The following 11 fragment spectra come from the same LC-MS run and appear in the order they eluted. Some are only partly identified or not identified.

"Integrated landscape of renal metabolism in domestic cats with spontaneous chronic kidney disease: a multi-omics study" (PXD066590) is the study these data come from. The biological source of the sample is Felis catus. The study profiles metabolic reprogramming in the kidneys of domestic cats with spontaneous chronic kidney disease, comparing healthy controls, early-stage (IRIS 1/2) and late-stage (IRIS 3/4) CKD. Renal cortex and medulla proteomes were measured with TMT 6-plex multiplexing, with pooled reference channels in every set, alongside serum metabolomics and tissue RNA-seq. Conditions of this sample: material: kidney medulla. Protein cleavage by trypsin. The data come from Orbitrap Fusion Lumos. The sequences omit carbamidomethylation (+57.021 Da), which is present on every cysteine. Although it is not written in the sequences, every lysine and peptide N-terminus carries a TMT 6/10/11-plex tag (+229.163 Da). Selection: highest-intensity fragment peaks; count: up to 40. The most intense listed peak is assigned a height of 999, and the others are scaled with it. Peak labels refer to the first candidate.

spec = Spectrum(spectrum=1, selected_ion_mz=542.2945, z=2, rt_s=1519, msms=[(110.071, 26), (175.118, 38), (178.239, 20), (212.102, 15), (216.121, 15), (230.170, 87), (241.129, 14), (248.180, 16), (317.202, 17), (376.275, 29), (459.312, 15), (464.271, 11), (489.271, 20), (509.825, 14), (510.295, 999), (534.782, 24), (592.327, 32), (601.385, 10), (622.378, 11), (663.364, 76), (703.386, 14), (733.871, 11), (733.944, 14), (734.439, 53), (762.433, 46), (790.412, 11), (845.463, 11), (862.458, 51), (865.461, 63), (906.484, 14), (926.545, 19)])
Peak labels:
ion	m/z
y1 +R	175.118
b1 +S	317.202
b2 +F	464.271
b3 +Q	592.327
b4 +A	663.364
b5 +V	762.433
y6-CH4SO	703.386
a5	734.439
precursor-CH4SO++	510.295
whole tag	230.170
Call: SFQAVM[+15.9949]R
Estimated confidence: 90%
Mods: oxidation on M6
Formula: C44[13C]4H79N12[15N]O13S
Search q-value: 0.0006
Observed mass: 1082.574 Da

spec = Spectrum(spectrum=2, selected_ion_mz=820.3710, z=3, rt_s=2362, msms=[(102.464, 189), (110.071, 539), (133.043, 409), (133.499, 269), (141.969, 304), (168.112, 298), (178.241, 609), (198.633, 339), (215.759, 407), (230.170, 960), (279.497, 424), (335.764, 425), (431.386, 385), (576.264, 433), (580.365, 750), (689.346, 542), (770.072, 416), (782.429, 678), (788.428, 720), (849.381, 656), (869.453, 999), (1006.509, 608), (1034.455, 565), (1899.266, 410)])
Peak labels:
ion	m/z
y3 +FGK	580.365
y5 +SD	782.429
y6 +S	869.453
y7 +H	1006.509
b3 +GEC	576.264
b4 +L	689.346
b5 +C	849.381
b7 +GQ	1034.455
H immonium	110.071
C(cam) immonium	133.043
whole tag	230.170
Call: GECLCGQCVCHSSDFGK
Estimated confidence: 99%
Mods: only the fixed ones
Formula: C94[13C]8H161N27[15N]2O33S4
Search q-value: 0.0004
Observed mass: 2458.091 Da

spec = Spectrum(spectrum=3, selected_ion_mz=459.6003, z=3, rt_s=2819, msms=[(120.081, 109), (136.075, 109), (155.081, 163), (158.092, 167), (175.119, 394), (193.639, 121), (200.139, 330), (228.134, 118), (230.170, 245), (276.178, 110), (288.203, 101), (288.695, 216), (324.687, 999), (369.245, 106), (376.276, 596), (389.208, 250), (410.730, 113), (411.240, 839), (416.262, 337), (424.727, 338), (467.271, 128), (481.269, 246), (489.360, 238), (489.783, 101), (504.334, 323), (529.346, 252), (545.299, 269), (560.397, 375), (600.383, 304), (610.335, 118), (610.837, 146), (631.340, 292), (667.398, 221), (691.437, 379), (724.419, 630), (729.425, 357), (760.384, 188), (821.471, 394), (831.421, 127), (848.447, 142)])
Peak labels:
ion	m/z
y1 +R	175.119
y2 +L	288.203
y3 +Q	416.262
y4 +I	529.346
y5 +A	600.383
y6 +E	729.425
b1++ +R	193.639
b3++ +FD	324.687
b4++ +E	389.208
b5 +A	848.447
b5++	424.727
b6++ +I	481.269
b7++ +Q	545.299
y1-NH3	158.092
b3-NH3	631.340
b4-NH3	760.384
b5-NH3	831.421
F immonium	120.081
whole tag	230.170
Call: RFDEAIQLR
Estimated confidence: 99%
Mods: only the fixed ones
Formula: C58[13C]4H102N17[15N]O17
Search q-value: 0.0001
Observed mass: 1375.779 Da

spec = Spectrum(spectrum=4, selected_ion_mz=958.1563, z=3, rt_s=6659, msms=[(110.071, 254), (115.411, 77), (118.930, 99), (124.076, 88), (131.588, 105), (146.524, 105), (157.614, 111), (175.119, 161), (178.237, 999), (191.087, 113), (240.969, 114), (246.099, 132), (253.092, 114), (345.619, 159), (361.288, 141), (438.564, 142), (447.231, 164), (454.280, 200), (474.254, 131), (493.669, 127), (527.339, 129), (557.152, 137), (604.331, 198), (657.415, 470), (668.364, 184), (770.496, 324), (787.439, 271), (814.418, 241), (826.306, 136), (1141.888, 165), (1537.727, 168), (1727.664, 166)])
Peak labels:
ion	m/z
y1 +R	175.119
y4 +GSQ	447.231
y7 +NII	787.439
y13	1537.727
b5	657.415
b6 +L	770.496
b7++ +H	454.280
b10++ +DQG	604.331
b11++ +Q	668.364
b13++ +YE	814.418
int. HD	253.092
H immonium	110.071
Call: ISGVALHDQGQYECQAVNIIGSQR
Estimated confidence: 90%
Mods: only the fixed ones
Formula: C119[13C]4H199N36[15N]O40S
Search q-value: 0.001
Observed mass: 2871.447 Da

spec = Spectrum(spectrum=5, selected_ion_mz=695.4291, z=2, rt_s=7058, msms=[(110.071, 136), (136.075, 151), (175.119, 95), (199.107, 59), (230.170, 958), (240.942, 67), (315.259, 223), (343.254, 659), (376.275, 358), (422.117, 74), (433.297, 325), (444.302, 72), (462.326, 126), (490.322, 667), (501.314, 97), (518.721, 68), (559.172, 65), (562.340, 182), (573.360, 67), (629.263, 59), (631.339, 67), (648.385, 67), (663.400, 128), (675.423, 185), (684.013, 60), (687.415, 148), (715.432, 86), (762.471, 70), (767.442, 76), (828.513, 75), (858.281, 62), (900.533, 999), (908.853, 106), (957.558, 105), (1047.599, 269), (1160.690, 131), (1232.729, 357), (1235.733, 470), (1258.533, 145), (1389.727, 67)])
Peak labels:
ion	m/z
y1 +K	376.275
y2 +G	433.297
y3 +E	562.340
y4 +L	675.423
y6 +PQ	900.533
y7 +F	1047.599
b1 +L	343.254
b2 +F	490.322
b4 +PQ	715.432
b5 +L	828.513
b6 +E	957.558
a1	315.259
a2	462.326
whole tag	230.170
Call: LFPQLEGK
Estimated confidence: 99%
Mods: only the fixed ones
Formula: C60[13C]8H110N12[15N]2O16
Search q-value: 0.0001
Observed mass: 1388.844 Da

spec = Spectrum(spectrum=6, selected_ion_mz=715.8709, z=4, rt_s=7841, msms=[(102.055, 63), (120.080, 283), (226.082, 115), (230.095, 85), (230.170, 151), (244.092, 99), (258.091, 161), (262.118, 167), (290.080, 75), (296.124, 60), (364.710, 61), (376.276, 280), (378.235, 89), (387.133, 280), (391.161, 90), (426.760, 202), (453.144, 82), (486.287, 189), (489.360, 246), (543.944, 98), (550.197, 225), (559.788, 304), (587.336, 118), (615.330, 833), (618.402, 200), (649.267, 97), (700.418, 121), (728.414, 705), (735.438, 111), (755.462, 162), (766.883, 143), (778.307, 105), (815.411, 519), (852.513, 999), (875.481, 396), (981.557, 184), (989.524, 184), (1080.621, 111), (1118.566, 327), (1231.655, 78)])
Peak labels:
ion	m/z
y1 +K	376.276
y2 +L	489.360
y3 +E	618.402
y4 +H	755.462
y4++	378.235
y5 +P	852.513
y5++	426.760
y6 +E	981.557
y7 +V	1080.621
y10++ +CEY	766.883
y11++ +P	815.411
y11+++	543.944
b3 +GAQ	486.287
b4 +E	615.330
b5 +I	728.414
b6 +F	875.481
b7 +N	989.524
b8 +E	1118.566
b9 +L	1231.655
a4	587.336
a5	700.418
int. NE-H2O	226.082
int. PC-CO	230.095
int. NE	244.092
int. PC	258.091
int. FN	262.118
int. CE	290.080
int. PCE	387.133
int. FNE	391.161
int. CEY	453.144
int. PCEY	550.197
int. PCEYV	649.267
int. PCEYVE	778.307
E immonium	102.055
F immonium	120.080
whole tag	230.170
Call: GAQEIFNELPCEYVEPHELK
Estimated confidence: 99%
Mods: only the fixed ones
Formula: C123[13C]8H200N28[15N]2O39S
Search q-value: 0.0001
Observed mass: 2859.454 Da

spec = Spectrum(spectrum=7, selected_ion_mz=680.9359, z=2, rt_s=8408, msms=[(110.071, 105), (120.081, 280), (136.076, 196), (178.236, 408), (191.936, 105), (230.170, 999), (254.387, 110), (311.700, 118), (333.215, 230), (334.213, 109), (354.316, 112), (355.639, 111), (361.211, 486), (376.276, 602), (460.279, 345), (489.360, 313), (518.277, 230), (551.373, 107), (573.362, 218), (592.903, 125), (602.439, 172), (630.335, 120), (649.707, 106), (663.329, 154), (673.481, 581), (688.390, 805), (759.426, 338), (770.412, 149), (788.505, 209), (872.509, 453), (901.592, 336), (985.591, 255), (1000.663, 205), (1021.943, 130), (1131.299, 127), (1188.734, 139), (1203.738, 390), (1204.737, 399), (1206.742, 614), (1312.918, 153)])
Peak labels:
ion	m/z
y1 +K	376.276
y2 +L	489.360
y5 +EVA	788.505
y6 +L	901.592
y7 +V	1000.663
b1 +M	361.211
b2 +V	460.279
b3 +L	573.362
b6 +EVA	872.509
b7 +L	985.591
a1	333.215
whole tag	230.170
Call: MVLEVALK
Estimated confidence: 95%
Mods: only the fixed ones
Formula: C57[13C]8H115N11[15N]2O15S
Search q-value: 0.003
Observed mass: 1359.857 Da

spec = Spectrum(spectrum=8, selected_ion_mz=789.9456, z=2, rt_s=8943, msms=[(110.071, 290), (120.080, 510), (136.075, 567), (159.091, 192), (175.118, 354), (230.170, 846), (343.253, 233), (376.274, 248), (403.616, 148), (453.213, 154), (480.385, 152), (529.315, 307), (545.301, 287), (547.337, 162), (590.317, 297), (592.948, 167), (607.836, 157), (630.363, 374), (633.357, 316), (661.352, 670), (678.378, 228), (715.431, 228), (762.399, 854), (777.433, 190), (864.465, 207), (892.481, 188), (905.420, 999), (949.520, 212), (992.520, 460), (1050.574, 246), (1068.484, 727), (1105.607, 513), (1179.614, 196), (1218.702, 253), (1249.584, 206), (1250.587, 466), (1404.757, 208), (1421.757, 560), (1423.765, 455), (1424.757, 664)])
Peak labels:
ion	m/z
y1 +R	175.118
y5	715.431
y7 +FS	949.520
y8 +T	1050.574
y9 +E	1179.614
y9++	590.317
b3 +GLE	529.315
b4 +T	630.363
b5 +F	777.433
b6 +S	864.465
b7 +Q	992.520
b8 +L	1105.607
b9 +I	1218.702
b10 +W	1404.757
F immonium	120.080
W immonium	159.091
whole tag	230.170
Call: GLETFSQLIWR
Estimated confidence: 99%
Mods: only the fixed ones
Formula: C71[13C]4H116N17[15N]O19
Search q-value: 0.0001
Observed mass: 1577.877 Da

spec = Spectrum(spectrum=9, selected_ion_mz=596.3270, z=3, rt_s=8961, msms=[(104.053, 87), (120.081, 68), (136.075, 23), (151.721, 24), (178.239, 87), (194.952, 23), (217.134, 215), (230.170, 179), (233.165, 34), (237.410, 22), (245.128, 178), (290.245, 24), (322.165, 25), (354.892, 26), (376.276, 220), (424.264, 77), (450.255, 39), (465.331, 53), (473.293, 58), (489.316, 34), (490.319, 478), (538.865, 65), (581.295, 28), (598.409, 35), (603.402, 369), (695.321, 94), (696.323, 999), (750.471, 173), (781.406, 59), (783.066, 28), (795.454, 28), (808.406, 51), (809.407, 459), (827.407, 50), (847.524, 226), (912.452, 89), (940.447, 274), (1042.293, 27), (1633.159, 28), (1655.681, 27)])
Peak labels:
ion	m/z
y1 +K	376.276
y2 +N	490.319
y3 +I	603.402
y4 +F	750.471
y5 +P	847.524
y5++	424.264
b2 +GY	450.255
b3 +M	581.295
b4 +D	696.323
b5 +L	809.407
b6 +M	940.447
y2-NH3	473.293
a6	912.452
int. PF-CO	217.134
int. PF	245.128
M immonium	104.053
F immonium	120.081
Y immonium	136.075
whole tag	230.170
Call: GYMDLMPFINK
Estimated confidence: 99%
Mods: only the fixed ones
Formula: C77[13C]8H133N15[15N]2O20S2
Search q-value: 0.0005
Observed mass: 1785.959 Da

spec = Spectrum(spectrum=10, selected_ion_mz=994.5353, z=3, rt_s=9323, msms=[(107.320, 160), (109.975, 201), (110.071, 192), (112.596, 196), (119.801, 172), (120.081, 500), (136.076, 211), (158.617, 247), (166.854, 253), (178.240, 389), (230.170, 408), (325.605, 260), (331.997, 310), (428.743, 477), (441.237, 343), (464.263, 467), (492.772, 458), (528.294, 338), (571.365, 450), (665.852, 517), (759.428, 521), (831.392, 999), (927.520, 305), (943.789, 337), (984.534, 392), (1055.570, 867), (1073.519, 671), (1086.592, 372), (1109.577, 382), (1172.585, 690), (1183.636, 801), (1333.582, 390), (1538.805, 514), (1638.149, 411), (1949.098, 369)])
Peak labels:
ion	m/z
y7	831.392
y9 +EI	1073.519
y10 +V	1172.585
y14	1538.805
b3 +LVE	571.365
b5 +MG	759.428
b7 +PA	927.520
b8 +G	984.534
b9 +A	1055.570
b10 +Q	1183.636
H immonium	110.071
F immonium	120.081
whole tag	230.170
Call: LVEMGPAGAQFLGPVIVEIPHFGSMR
Estimated confidence: 90%
Mods: only the fixed ones
Formula: C134[13C]4H218N33[15N]O35S2
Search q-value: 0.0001
Observed mass: 2980.584 Da

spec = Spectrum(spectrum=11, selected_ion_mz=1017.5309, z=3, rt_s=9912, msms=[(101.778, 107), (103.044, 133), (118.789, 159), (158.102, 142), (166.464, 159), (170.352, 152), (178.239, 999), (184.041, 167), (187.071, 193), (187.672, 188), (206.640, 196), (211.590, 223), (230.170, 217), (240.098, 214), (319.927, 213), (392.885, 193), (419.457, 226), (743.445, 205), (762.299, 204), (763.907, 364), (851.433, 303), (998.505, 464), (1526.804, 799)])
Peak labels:
ion	m/z
y14	1526.804
y14++	763.907
b5	851.433
b6 +F	998.505
whole tag	230.170
Call: M[+15.9949]MFPVFLGEQVPPETLASTLAELER
Estimated confidence: 30%
Competing matches: MM[+15.9949]FPVFLGEQVPPETLASTLAELER (prob. 25%); something unlisted (prob. 45%)
Observed mass: 3049.571 Da